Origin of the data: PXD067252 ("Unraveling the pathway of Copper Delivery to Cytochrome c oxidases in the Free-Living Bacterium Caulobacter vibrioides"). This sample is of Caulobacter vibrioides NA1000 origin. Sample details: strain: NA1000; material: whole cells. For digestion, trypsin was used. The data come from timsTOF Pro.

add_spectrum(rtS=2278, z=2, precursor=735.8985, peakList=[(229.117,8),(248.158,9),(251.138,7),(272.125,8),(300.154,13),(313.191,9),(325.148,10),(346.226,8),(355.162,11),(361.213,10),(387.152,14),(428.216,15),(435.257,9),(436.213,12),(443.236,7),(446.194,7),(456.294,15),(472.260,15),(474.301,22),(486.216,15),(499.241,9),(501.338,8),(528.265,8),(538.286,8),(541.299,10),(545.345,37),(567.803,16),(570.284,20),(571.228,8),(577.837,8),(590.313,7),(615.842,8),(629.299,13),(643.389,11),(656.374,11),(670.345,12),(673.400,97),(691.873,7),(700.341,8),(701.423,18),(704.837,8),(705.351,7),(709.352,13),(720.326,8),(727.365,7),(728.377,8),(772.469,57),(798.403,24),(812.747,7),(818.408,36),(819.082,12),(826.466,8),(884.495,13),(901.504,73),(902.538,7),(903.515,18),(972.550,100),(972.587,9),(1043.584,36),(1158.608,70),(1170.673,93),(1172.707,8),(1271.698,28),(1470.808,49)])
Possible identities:
  AQLDAAEVQALVSR, probability 99%
Mods: none | Elemental formula: C62H107N19O22 | Precursor mass error: -0.9 ppm | Share of listed intensity explained: 56% | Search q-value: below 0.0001 | Source protein: Periplasmic multidrug efflux lipoprotein (CCNA_01865, A0A0H3C8Z7) | Position in protein: 151-164 | Neutral mass: 1469.782 Da
Peak assignments: internal-LD at 229.12; internal-AAE at 272.13; internal-LDA at 300.15; b3 at 313.19; y3 at 361.21; internal-DAAE at 387.15; b4 at 428.22; y4-H2O at 456.29; y4 at 474.30; b5 at 499.24; y5 at 545.35; b6 at 570.28; y6-NH3 at 656.37; y6 at 673.40; y13-NH3++ at 691.87; y7 at 772.47; b8 at 798.40; y8-NH3 at 884.50; y8 at 901.50; y9 at 972.55; y10 at 1043.58; y11 at 1158.61; y12 at 1271.70